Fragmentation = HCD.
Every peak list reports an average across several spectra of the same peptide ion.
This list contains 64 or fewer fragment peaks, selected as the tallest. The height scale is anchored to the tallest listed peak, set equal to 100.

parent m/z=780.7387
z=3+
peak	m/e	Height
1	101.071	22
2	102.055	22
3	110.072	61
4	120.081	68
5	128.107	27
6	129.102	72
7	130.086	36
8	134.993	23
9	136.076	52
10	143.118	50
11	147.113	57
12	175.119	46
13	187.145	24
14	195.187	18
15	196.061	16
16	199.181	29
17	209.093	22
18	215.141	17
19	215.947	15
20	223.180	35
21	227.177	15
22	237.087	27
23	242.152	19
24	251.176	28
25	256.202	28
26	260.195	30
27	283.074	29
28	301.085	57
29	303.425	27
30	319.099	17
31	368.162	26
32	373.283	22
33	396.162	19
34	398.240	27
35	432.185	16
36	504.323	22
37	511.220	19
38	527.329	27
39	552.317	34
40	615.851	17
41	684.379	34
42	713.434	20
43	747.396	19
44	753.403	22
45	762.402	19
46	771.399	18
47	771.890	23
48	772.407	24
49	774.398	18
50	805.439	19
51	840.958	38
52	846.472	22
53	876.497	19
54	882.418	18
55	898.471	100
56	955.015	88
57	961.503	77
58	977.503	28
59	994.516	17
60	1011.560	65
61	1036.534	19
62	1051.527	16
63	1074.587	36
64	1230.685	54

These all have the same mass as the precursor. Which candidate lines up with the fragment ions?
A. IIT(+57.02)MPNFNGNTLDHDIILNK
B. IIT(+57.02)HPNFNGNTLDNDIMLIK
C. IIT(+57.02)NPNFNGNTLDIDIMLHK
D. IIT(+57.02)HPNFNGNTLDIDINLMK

(B)

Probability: 0.99
Marked peaks: y1 +K 147.113 | y2 +I 260.195 | y3 +L 373.283 | y3++ 187.145 | y4 +M 504.323 | y7 +NDI 846.472 | y8 +D 961.503 | y9 +L 1074.587 | b2 +II 227.177 | b8 994.516 | b9 +G 1051.527 | y1-H2O 129.102 | y1-NH3 130.086 | b8-NH3 977.503 | a2 199.181 | Imm-H 110.072 | Imm-F 120.081